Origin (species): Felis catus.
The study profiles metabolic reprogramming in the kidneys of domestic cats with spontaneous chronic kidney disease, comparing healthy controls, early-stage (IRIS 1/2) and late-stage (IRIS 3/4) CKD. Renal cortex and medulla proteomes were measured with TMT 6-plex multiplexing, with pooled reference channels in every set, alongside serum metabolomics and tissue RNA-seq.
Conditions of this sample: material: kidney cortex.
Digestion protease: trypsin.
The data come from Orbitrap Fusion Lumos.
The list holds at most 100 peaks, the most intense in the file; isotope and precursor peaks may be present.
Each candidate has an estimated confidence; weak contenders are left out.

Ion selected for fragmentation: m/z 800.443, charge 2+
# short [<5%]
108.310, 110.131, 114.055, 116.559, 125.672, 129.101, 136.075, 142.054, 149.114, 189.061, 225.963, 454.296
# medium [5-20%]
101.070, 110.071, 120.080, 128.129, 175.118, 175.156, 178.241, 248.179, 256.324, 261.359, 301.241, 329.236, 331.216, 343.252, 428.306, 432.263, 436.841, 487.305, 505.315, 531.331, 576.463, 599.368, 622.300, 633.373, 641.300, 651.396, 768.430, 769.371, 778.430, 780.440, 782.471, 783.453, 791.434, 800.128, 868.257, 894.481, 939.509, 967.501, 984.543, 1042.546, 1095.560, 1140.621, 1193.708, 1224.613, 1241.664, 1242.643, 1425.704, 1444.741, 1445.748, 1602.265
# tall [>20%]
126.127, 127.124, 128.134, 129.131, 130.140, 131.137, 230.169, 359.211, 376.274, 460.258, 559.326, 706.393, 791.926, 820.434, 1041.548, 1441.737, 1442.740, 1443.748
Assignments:
y1: 376.274
y2: 505.315
y3: 633.373
y4: 780.440
y5: 894.481
y6: 1041.548
y7: 1140.621
y8: 1241.664
b1: 359.211
b2: 460.258
b3: 559.326
b4: 706.393
b5: 820.434
b6: 967.501
b7: 1095.560
b8: 1224.613
y2-H2O: 487.305
a1: 331.216
a2: 432.263
a3: 531.331
a6: 939.509
prec-H2O^2: 791.434
prec-NH3^2: 791.926
imm Q: 101.070
imm F: 120.080
cleaved tag: 230.169
reporter ion: 126.127
reporter ion: 127.124
reporter ion: 128.129
reporter ion: 128.134
reporter ion: 129.131
reporter ion: 130.140
reporter ion: 131.137
y6 isotope: 1042.546
Potential peptides:
- [+229.1629]-ETVFNFQEK[+229.1629], 0.99
PTMs: a TMT 6/10/11-plex tag on the N-terminus and a TMT 6/10/11-plex tag on K9
Formula: C68[13C]8H116N14[15N]2O21
Monoisotopic mass: 1598.8710 Da
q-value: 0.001
Source protein: AAA+ ATPase domain-containing protein (DYNC1H1, A0ABI7XU61)
Residues: 838-846
Neutral mass: 1598.871 Da